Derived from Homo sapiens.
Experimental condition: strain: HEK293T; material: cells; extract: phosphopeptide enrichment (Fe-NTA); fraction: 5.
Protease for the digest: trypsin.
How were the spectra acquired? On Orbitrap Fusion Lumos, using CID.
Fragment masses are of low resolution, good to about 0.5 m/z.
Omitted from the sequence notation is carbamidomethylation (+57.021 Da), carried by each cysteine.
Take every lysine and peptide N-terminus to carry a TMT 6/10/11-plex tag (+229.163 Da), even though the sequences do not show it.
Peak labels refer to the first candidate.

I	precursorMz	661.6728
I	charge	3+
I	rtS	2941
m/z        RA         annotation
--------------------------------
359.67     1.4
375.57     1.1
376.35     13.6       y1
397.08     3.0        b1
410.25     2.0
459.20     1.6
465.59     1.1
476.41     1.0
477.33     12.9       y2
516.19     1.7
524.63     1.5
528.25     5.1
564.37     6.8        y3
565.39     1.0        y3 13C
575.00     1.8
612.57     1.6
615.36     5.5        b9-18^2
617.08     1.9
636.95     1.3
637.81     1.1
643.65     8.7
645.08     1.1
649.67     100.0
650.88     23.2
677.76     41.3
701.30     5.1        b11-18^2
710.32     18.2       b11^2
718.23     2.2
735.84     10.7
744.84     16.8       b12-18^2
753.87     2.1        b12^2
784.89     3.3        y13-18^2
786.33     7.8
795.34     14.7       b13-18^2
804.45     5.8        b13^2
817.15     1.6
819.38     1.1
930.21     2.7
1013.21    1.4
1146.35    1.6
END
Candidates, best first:
1) S(ph)PPPELTDTATSTK [80%]
2) anything else [20%]
Measured neutral mass: 1981.997 Da